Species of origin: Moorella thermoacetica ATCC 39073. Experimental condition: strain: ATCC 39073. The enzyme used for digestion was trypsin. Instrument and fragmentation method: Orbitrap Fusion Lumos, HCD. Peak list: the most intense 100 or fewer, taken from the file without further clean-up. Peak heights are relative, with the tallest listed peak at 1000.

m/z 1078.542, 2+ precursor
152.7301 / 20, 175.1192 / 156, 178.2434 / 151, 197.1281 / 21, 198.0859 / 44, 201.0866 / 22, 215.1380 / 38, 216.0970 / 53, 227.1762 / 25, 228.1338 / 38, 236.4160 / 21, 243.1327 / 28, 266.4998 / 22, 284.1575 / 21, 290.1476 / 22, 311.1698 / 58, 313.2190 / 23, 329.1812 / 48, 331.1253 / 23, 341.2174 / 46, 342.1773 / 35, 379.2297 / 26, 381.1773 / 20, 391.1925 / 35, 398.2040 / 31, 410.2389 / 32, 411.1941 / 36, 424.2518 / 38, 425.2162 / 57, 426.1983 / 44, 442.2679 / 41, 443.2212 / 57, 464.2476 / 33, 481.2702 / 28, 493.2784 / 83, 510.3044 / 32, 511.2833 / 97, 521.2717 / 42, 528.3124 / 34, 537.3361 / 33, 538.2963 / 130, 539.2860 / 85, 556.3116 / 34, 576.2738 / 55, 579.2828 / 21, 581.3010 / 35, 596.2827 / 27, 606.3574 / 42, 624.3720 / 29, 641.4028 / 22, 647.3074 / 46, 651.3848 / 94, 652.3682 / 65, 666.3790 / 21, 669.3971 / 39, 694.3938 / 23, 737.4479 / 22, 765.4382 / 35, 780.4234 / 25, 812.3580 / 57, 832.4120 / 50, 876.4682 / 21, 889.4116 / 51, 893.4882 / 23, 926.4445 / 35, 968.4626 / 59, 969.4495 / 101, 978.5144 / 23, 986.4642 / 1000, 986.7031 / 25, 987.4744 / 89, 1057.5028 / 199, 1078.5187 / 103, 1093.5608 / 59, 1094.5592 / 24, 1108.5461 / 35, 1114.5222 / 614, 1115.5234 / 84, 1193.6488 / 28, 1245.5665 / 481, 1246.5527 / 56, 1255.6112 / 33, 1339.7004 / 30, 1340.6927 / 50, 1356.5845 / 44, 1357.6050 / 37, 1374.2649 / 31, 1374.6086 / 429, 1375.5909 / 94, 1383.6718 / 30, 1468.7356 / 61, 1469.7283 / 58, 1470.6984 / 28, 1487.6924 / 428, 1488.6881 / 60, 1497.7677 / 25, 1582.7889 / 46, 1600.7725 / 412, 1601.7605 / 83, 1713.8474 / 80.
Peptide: GGLNTILLEMGAPGGQAGQTDR [very strong, 99%]
PTMs: none; Formula: C89H150N28O32S; Calculated mass: 2155.0692 Da; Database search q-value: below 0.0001
Fragment annotation:
175.1192	y1
197.1281	int. TI-18
198.0859	int. NT-18
215.1380	int. TI
216.0970	int. NT
227.1762	int. IL
228.1338	b3
243.1327	int. LE
290.1476	y2
311.1698	int. LNT-18
329.1812	int. LNT
342.1773	b4
391.1925	y3
425.2162	b5-18
426.1983	b5-17
442.2679	int. LNTI
443.2212	b5
528.3124	a6
538.2963	b6-18
539.2860	b6-17
556.3116	b6
576.2738	y5
647.3074	y6
651.3848	b7-18
652.3682	b7-17
669.3971	b7
889.4116	y9
968.4626	y10-18
969.4495	y10-17
986.4642	y10
987.4744	y10+i
1057.5028	y11
1114.5222	y12
1115.5234	y12+i
1245.5665	y13
1356.5845	y14-18
1374.6086	y14
1487.6924	y15
1488.6881	y15+i
1600.7725	y16
1713.8474	y17